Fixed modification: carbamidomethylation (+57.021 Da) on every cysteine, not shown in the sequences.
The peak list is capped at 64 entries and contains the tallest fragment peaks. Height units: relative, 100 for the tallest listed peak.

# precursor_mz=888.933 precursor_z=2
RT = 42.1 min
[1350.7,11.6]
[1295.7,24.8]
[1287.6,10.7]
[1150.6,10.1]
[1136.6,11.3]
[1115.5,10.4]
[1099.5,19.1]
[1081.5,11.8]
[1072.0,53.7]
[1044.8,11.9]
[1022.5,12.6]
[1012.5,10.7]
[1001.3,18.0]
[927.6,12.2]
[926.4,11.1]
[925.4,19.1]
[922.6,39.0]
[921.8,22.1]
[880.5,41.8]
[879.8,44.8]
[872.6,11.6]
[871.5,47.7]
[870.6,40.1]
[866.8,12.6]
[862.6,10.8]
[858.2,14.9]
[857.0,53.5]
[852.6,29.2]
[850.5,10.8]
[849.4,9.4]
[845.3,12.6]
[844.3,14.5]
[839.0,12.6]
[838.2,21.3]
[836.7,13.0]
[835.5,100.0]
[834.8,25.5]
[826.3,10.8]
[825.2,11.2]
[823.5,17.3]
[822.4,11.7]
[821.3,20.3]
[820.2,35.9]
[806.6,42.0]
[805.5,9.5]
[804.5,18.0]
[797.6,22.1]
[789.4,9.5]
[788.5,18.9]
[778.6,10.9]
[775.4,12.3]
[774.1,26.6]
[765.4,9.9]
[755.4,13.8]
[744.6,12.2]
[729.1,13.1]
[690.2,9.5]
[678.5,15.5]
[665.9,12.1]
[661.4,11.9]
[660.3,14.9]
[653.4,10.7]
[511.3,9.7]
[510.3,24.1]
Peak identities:
678.5	y6+
765.4	y7+
852.6	y8+
1022.5	y10+
1150.6	y11+
1287.6	y12+
744.6	y14++
755.4	b6+
925.4	b8+
1012.5	b9+
1099.5	b10+
1295.7	b12+
806.6	b15++
1081.5	b10-H2O+
879.8	precursor-H2O++
926.4	b8+ isotope
Best candidate: CEVTHQGLSSPVTKSF
Conf.: very strong, 99%
Modifications: only the fixed ones
Monoisotopic mass: 1775.8512 Da
Share of listed intensity explained: 23%
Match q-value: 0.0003
Specificity: one end was not made by the enzyme

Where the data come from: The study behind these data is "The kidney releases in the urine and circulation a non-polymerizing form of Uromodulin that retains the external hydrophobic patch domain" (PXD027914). Taxon: Homo sapiens. Sample details: method: Orbitrap Fusion Lumos, chymotrypsin digest, CID. Proteolysis was carried out with chymotrypsin. Precursor fragmentation: CID. MS2 resolution: low (0.5 m/z tolerance).